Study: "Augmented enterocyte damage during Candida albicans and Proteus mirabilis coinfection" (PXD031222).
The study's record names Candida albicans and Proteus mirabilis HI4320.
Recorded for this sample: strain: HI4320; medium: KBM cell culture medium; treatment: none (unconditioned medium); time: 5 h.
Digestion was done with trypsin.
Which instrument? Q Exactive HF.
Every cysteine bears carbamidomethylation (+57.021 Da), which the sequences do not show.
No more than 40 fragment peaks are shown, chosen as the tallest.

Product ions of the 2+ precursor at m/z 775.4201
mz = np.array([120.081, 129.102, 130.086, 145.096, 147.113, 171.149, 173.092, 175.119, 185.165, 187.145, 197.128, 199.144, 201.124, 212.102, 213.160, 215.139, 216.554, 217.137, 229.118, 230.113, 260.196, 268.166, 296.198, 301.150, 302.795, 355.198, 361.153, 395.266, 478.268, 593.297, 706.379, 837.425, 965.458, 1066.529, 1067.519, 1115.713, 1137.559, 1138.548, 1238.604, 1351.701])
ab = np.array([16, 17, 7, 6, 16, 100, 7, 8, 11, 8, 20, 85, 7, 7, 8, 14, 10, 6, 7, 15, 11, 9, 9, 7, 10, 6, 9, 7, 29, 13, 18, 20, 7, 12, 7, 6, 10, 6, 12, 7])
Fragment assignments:
129.102,y1-H2O
130.086,y1-NH3
145.096,internal TA-CO
147.113,y1
171.149,a2
173.092,internal TA
185.165,internal VI-CO
187.145,internal IT-CO
197.128,internal IT-H2O
199.144,b2
201.124,internal LD-CO
212.102,internal TQ-H2O
213.160,internal VI
215.139,internal IT
229.118,internal LD
230.113,internal TQ
260.196,y2
301.150,internal ATQ
361.153,internal TQM
395.266,b4-H2O
478.268,y4
593.297,y5
706.379,y6
837.425,y7
1066.529,y9
1137.559,y10
1238.604,y11
1351.701,y12
Peptide call: VVITATQMLDSMIK (prob. 0.99)
Monoisotopic mass: 1548.8255 Da
Error: +0.1 ppm
Explained intensity: 83%
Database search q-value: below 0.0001
Measured neutral mass: 1548.826 Da
Order not fixed by the main ion series: T6-Q7, S11-M12